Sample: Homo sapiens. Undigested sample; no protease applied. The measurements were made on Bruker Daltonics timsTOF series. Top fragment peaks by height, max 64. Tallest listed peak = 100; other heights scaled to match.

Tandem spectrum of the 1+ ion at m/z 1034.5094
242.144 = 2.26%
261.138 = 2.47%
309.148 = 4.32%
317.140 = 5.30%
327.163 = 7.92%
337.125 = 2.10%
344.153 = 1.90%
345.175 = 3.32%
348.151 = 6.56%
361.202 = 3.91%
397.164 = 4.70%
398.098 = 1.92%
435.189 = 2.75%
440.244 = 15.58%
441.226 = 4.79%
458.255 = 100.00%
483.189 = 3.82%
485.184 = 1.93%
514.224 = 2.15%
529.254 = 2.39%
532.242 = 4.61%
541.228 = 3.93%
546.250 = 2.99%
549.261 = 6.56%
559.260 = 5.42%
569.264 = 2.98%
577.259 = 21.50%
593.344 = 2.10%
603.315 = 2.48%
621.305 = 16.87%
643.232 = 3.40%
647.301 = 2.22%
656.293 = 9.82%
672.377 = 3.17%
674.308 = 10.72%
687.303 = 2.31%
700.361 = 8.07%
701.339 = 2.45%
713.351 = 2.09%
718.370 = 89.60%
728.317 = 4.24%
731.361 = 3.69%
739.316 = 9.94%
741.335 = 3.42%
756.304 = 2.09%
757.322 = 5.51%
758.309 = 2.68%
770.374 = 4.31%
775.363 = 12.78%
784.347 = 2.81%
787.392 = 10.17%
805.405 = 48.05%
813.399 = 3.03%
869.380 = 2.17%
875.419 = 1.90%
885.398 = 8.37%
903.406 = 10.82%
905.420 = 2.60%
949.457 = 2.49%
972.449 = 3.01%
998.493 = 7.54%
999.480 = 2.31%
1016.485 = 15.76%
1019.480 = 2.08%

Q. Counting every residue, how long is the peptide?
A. 9 amino acid residues.

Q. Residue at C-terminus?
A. Leucine or isoleucine [L/I].

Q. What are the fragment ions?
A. 361.202 y3+ | 458.255 y4+ | 621.305 y5+ | 718.370 y6+ | 805.405 y7+ | 317.140 b3+ | 577.259 b5+ | 674.308 b6+ | 775.363 b7+ | 903.406 b8+ | 242.144 y2-H2O+ | 440.244 y4-H2O+ | 441.226 y4-NH3+ | 603.315 y5-H2O+ | 700.361 y6-H2O+ | 701.339 y6-NH3+ | 787.392 y7-H2O+ | 397.164 b4-NH3+ | 559.260 b5-H2O+ | 656.293 b6-H2O+ | 757.322 b7-H2O+ | 758.309 b7-NH3+ | 885.398 b8-H2O+ | 549.261 a5+ | 875.419 a8+ | 1016.485 precursor-H2O+ | 309.148 int. PTQ-H2O | 327.163 int. PTQ | 348.151 int. SPY

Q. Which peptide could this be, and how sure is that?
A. TQSPYPTQL 0.99

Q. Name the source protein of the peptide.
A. ETS-related transcription factor Elf-1 (ELF1, P32519), residues 374 to 382.

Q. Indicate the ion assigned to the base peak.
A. What appears at m/z 458.255 is y4+, namely the last 4 residues (PTQL), charge 1+.

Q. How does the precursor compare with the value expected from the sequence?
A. m/z calculated: 1034.5153. Resulting error: -5.7 ppm.